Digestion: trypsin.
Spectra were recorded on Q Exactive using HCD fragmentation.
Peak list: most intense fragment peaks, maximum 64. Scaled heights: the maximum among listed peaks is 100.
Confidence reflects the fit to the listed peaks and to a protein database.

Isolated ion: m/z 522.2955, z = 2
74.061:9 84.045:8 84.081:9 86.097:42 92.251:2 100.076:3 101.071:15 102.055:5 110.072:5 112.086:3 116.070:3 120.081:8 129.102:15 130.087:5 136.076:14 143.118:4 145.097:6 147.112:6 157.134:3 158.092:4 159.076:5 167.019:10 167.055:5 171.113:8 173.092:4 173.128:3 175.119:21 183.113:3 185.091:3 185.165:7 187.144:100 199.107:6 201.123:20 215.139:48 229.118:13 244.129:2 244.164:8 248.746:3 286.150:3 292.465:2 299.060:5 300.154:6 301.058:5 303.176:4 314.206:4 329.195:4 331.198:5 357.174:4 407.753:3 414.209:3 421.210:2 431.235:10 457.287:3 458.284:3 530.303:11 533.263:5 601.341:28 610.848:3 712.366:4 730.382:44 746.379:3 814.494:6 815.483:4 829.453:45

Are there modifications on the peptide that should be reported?
Modifications to report: none.

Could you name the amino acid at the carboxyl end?
Arginine, R.

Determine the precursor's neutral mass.
Result 1042.576 Da; calc: (m/z − 1.00728) × 2.

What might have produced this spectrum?
TLVEAVQQR
Posterior probability: 99%

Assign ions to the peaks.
{"74.061": "a1", "84.045": "E-H2O immonium", "86.097": "L/I immonium", "101.071": "Q immonium", "102.055": "E immonium", "112.086": "R-NH3 immonium", "143.118": "int AV-CO", "158.092": "y1-NH3", "171.113": "int AV", "175.119": "y1", "187.144": "a2", "201.123": "int VE-CO", "215.139": "b2", "229.118": "int VE", "286.150": "y2-NH3", "300.154": "int VEA", "303.176": "y2", "314.206": "b3", "414.209": "y3-NH3", "431.235": "y3", "530.303": "y4", "601.341": "y5", "712.366": "y6-H2O", "730.382": "y6", "829.453": "y7"}

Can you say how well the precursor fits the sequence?
The calculated value is m/z 522.2958, and the resulting error is -0.6 ppm.

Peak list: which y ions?
y1, y2, y3, y4, y5, y6 and y7.

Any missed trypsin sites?
Missed cleavages: none.

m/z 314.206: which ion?
m/z 314.206 corresponds to b3, i.e. the first 3 residues (TLV), charge 1+.